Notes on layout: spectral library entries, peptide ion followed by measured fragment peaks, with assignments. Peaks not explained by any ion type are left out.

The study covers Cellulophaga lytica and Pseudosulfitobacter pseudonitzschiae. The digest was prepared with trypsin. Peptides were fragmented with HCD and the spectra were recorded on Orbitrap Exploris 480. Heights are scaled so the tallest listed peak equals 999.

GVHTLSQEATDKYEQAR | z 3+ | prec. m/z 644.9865
110.0713: 673 = H immonium;
129.1022: 450 = a2;
175.1190: 100 = y1;
216.0983: 88 = int. SQ;
239.1139: 125 = int. HT;
276.1456: 237 = b3-18;
294.1562: 341 = b3;
374.2147: 109 = y3;
395.2042: 164 = b4;
397.7115: 190 = y6^2+;
490.2781: 88 = b5-18;
503.2579: 259 = y4;
505.7488: 114 = y8^2+;
508.2921: 79 = b5;
541.2678: 215 = y9^2+;
592.9555: 999 = y15^3+;
638.9820: 441 = precursor-18^3+;
661.3066: 81 = y11-17^2+;
666.3206: 650 = y5;
713.3345: 512 = y12^2+;
769.8766: 477 = y13^2+;
794.4166: 262 = y6;
811.8947: 93 = y14-17^2+;
820.4002: 863 = y14^2+;
852.4220: 132 = b8;
879.9253: 79 = b16^2+;
888.9313: 198 = y15^2+;
909.4432: 285 = y7;
923.4588: 78 = b9;
1010.4918: 318 = y8;
1081.5277: 201 = y9;
1210.5715: 115 = y10
Match probability: 99%